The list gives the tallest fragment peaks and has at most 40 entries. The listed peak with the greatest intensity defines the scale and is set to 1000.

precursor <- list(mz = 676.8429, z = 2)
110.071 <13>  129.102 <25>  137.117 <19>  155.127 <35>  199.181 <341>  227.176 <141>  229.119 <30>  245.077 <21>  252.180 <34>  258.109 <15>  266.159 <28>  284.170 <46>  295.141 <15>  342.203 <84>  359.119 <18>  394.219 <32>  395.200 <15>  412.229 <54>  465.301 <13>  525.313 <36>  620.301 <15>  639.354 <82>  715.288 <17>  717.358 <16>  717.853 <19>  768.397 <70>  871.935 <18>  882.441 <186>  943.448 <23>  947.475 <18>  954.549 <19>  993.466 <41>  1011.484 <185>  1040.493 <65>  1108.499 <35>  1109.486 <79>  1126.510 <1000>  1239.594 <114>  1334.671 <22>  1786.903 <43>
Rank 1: LLDENENLQEK(+8) - 99%
Formula: C50[13C]6H93N13[15N]2O23
Theoretical neutral mass: 1351.6711 Da
Precursor mass error: +0.1 ppm
Backbone bonds with an ion: 10 of 10
Precursor neutral mass: 1351.671 Da
Fragment matches: 1126.510: y9 | 199.181: a2 | 882.441: y7 | 1011.484: y8 | 227.176: b2 | 1239.594: y10 | 342.203: b3 | 639.354: y5 | 1109.486: y9-NH3 | 768.397: y6 | 412.229: y3 | 284.170: y2 | 993.466: y8-H2O | 525.313: y4 | 1108.499: y9-H2O | 155.127: y1 | 394.219: y3-H2O | 229.119: internal LD | 266.159: y2-H2O | 245.077: internal DE | 137.117: y1-H2O | 359.119: internal DEN | 395.200: y3-NH3 | 620.301: y10++ | 258.109: internal QE

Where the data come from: Origin (species): Homo sapiens. The study identifies proteins that interact with PD-1 in Jurkat T cells expressing Twin-Strep-tagged PD-1 after contact with SILAC heavy-labelled Raji B cells, expressing or lacking PD-L1, that present the superantigen SEE. Cells were analysed before stimulation and after 2 min of stimulation, in three independent replicates. Sample conditions: strain: Jurkat T cells with heavy-labelled Raji B cells; material: PD-1-OST affinity-purified complexes from cell lysate; extract: Strep-Tactin affinity purification. Enzyme: trypsin. Mass spectrometer: Orbitrap Fusion Lumos. Fragments with a clear isotope pattern were recalculated as singly charged ions.